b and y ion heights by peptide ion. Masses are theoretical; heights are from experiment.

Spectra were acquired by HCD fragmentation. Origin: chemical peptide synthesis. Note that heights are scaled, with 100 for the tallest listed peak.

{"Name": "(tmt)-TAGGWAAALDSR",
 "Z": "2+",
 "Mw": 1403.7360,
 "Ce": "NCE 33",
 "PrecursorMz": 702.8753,
 "masses": [175.119,262.151,331.218,402.255,516.298,702.377,703.373,773.414,844.451,915.489,1003.496,1074.533,1143.600],
 "heights": [2,28,3,2,1,7,100,2,2,2,1,1,7],
 "ion": ["y1","y2","b1","b2","b4","b5","y7","b6","b7","b8","y10","y11","b10"]}

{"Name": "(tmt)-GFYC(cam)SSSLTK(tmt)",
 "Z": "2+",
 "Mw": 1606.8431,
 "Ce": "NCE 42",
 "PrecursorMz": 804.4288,
 "masses": [287.192,376.276,434.260,477.323,590.407,597.323,677.440,757.354,764.472,844.386,851.504,931.418,1011.534,1018.450,1131.534,1232.582],
 "heights": [100,74,94,46,18,47,22,31,18,23,24,30,12,31,13,9],
 "ion": ["b1","y1","b2","y2","y3","b3","y4","b4","y5","b5","y6","b6","y7","b7","b8","b9"]}

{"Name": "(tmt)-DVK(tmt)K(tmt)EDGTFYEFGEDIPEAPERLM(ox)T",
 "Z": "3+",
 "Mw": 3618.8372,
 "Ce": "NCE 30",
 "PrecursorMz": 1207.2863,
 "masses": [345.197,444.266,530.261,536.286,644.416,701.929,730.440,762.381,780.964,833.419,854.498,936.030,1000.551,1059.514,1074.085,1102.596,1167.117,1172.598,1224.630,1281.173,1287.625,1394.220,1402.851,1429.739,1473.689,1620.757],
 "heights": [5,1,2,3,7,100,2,8,6,10,11,8,21,30,12,5,8,22,70,34,3,8,2,6,2,2],
 "ion": ["b1","b2","y9++","y4","b5++","b6++","b7++","y6","b8++","y7","b9++","b10++","b11++","y9","b12++","b13++","b14++","y10","b15++","b16++","y11","b18++","b6","b19++","y13","y14"]}